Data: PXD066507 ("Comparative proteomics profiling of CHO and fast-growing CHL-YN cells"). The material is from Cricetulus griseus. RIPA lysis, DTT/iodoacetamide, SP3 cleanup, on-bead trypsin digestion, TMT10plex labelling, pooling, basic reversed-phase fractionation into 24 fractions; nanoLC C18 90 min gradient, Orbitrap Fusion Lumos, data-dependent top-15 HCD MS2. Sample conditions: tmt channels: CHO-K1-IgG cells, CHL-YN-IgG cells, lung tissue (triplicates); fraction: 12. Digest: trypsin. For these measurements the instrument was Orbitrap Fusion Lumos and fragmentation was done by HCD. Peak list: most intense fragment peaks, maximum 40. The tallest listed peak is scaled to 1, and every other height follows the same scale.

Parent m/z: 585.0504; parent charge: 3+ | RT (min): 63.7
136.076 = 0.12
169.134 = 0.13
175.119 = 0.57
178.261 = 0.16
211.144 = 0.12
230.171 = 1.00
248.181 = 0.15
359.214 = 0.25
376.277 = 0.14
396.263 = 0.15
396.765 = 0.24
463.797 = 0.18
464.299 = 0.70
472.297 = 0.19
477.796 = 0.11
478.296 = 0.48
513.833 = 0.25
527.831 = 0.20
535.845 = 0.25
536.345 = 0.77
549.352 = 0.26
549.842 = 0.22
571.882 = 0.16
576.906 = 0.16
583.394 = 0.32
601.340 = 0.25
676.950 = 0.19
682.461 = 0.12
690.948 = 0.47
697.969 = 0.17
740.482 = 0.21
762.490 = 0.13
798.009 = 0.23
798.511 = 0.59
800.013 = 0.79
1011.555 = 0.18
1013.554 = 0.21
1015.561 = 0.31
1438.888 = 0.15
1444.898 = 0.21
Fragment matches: 175.119 = y1, 230.171 = intact tag, 359.214 = b1, 472.297 = b2, 527.831 = b5-NH3++, 536.345 = b5++, 576.906 = y8++, 583.394 = y5, 601.340 = b3, 682.461 = y6, 690.948 = b8++, 697.969 = y10++, 740.482 = b9++
Proposed peptides:
#1 [TMT6plex]-ELELK[TMT6plex]VPLVVR (confidence 0.99)
PTMs: a TMT 6/10/11-plex tag on the N-terminus and a TMT 6/10/11-plex tag on K5; Molecular formula: C76[13C]8H147N17[15N]2O20; Precursor mass error: +0.8 ppm; Share of listed intensity explained: 41%; Backbone bonds with an ion: 8 of 10; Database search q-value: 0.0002